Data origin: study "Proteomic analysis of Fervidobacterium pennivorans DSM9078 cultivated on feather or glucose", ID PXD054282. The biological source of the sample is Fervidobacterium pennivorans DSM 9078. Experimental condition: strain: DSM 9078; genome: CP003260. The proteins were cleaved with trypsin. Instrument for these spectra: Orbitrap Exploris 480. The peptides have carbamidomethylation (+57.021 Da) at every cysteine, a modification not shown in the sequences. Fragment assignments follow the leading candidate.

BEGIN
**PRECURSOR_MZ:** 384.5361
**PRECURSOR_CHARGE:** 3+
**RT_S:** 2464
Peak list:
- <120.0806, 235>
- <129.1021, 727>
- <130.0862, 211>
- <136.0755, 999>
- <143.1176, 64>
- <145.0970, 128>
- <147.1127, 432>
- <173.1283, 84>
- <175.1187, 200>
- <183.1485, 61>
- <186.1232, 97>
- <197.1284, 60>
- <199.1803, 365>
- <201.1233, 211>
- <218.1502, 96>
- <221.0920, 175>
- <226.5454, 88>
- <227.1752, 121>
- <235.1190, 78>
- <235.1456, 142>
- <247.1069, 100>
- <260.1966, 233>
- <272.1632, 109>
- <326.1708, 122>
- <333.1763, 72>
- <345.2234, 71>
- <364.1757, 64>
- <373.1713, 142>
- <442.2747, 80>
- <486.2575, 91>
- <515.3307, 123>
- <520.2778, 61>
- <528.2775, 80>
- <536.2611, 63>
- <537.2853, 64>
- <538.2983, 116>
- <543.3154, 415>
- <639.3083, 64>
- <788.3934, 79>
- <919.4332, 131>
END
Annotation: 147.1127 -> y(1) +K; 260.1966 -> y(2) +L; 373.1713 -> b(3) +KED; 486.2575 -> b(4) +L; 129.1021 -> y(1)-18; 130.0862 -> y(1)-17; 520.2778 -> y(4)-17; 235.1190 -> b(4)-17^2; 136.0755 -> Y immonium
Hits:
  KEDLENYLK (prob. 98%)
Mods: none; Precursor mass error: -0.5 ppm; Backbone bonds with an ion: 4 of 8; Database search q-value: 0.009; Species: Fervidobacterium pennivorans; Stretches of unproven order: K1-D3, E5-Y7